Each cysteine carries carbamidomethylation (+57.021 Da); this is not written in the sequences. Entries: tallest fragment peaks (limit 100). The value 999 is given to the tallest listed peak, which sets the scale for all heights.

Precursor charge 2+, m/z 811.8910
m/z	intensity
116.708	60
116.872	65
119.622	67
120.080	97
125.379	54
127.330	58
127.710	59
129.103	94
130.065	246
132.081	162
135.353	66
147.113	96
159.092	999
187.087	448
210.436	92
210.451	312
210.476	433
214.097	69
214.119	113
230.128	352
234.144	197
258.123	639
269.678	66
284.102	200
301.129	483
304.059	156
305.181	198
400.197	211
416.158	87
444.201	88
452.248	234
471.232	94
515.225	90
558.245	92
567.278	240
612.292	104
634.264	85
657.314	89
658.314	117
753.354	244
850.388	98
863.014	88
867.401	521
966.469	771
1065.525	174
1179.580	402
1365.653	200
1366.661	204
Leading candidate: AWWNVVNWDFASK [secure]
Formula: C79H103N19O19 | Monoisotopic mass: 1621.7678 Da | Share of listed intensity explained: 68% | Source protein: Superoxide dismutase (SOD, A0A125YQP0) | Protein's organism: Toxoplasma gondii | Order not shown by the fragments: A1-W2
Fragment matches:
imm F: 120.08
y1-H2O: 129.10
y1: 147.11
imm W: 159.09
internal NV: 214.12
a2: 230.13
y2: 234.14
b2: 258.12
internal WN: 301.13
y3: 305.18
internal WNV: 400.20
internal NWD: 416.16
b3: 444.20
y4: 452.25
internal VNWD: 515.23
b4: 558.25
y5: 567.28
b5: 657.31
y6: 753.35
y7: 867.40
y8: 966.47
y9: 1065.53
y10: 1179.58
y11: 1365.65
y11 isotope: 1366.66

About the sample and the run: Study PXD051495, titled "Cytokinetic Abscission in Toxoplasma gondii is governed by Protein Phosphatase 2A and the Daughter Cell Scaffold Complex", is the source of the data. The sample was obtained from Toxoplasma gondii. Proteins were proteolysed with trypsin. Mass spectrometer used: Q Exactive HF.